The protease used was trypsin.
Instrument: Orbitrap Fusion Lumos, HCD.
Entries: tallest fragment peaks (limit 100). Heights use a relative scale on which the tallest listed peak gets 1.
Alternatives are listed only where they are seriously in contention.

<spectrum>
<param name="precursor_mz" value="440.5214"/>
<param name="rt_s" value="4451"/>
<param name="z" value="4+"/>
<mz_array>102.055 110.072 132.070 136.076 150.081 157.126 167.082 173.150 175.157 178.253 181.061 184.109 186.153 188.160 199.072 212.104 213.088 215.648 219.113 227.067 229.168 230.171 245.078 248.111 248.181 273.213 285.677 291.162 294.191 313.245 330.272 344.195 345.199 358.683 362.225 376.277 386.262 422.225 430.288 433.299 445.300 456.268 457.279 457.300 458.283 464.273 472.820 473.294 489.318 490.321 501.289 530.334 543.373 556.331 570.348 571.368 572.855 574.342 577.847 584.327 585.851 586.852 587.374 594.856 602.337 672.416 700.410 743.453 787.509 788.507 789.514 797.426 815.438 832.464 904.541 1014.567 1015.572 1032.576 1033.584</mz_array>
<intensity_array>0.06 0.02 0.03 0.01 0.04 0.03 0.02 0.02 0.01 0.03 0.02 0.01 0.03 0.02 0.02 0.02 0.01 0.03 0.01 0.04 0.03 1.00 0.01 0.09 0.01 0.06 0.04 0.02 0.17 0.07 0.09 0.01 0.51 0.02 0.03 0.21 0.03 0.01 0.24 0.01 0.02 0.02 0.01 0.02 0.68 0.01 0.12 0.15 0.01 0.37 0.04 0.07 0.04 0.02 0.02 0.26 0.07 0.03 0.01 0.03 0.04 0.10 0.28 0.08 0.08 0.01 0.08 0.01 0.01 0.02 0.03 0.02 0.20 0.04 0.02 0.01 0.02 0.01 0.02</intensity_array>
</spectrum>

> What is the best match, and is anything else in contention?
(+229.16)-DILEDK(+229.16)PNK(+229.16)
Conf.: almost certain

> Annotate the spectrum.
102.055 imm E, 184.109 int(PN-CO), 212.104 int(PN), 227.067 int(ED-H2O), 230.171 tag ion, 245.078 int(ED), 285.677 y3-NH3++, 294.191 y3++, 345.199 b1, 376.277 y1, 430.288 a2, 458.283 b2, 472.820 y4++, 473.294 y2-NH3, 490.321 y2, 530.334 y5++, 543.373 a3, 570.348 y3-NH3, 571.368 b3, 577.847 b6-H2O++, 584.327 int(EDK(+229.16)-H2O), 585.851 y6-H2O++, 586.852 b6++, 587.374 y3, 594.856 y6++, 602.337 int(EDK(+229.16)), 672.416 a4, 700.410 b4, 797.426 b5-H2O, 815.438 b5

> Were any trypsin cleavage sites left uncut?
Missed sites: 0.

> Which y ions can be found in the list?
y1, y2, y3, y4, y5 and y6.

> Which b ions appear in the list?
b1, b2, b3, b4, b5 and b6.